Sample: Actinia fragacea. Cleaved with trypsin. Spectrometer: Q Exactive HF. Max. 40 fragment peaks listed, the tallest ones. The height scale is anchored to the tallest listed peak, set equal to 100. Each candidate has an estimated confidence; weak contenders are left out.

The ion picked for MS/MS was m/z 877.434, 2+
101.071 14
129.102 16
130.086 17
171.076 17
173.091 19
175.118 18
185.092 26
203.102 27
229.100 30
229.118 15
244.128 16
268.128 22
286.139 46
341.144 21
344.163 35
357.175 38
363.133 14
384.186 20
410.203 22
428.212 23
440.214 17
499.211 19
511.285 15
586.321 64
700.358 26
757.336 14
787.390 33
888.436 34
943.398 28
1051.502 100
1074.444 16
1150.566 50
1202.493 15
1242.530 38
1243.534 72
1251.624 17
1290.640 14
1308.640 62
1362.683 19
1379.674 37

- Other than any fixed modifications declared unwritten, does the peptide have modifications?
  Nope.

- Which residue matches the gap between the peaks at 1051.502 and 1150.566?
  Taking the difference yields 99.064, in agreement with valine (V), residue mass 99.068.

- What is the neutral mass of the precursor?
  It comes to 1752.853 Da, via (m/z − 1.00728) × 2.

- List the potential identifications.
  {"TTTAAGTVYTSNPNEVK": 0.99}

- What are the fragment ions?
  m/z 129.102: y1-H2O
m/z 130.086: y1-NH3
m/z 173.091: internal-TA
m/z 185.092: b2-H2O
m/z 203.102: b2
m/z 229.118: internal-EV
m/z 244.128: internal-TAA
m/z 286.139: b3-H2O
m/z 341.144: internal-PNE
m/z 357.175: b4-H2O
m/z 428.212: b5-H2O
m/z 440.214: internal-PNEV
m/z 586.321: y5
m/z 700.358: y6
m/z 787.390: y7
m/z 888.436: y8
m/z 1051.502: y9
m/z 1150.566: y10
m/z 1251.624: y11
m/z 1290.640: y12-H2O
m/z 1308.640: y12
m/z 1379.674: y13

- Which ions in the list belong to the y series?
  y5, y6, y7, y8, y9, y10, y11, y12 and y13.

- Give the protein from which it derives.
  Partner of Y14 and mago-like (LOC116286446, A0A6P8H7W1, Actinia tenebrosa), residues 121 to 137.

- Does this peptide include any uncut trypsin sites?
  There are none.

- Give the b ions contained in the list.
  b2.